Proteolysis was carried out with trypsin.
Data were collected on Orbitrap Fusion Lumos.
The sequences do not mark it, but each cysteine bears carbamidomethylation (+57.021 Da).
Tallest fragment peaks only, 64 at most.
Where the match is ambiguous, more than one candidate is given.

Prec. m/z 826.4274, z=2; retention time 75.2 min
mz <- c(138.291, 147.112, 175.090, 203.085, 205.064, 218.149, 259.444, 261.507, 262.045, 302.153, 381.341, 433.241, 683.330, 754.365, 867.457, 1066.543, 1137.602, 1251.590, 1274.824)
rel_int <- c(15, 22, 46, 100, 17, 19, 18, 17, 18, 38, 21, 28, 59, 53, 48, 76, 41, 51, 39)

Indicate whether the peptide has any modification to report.
No modification to report.

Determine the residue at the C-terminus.
K (lysine).

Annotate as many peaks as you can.
ion	m/z
b2	203.085
y10	1066.543
y6	683.330
y7	754.365
y8	867.457
a2	175.090
y11	1137.602
b3	302.153
y4	433.241
y1	147.112
y2	218.149

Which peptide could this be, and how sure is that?
AMVVNAAQLASYSQAK (prob. 0.99)

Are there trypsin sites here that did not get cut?
No.

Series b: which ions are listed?
b2 and b3.

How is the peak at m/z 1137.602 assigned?
That peak, m/z 1137.602, is y11: the last 11 residues (AAQLASYSQAK), charge 1+.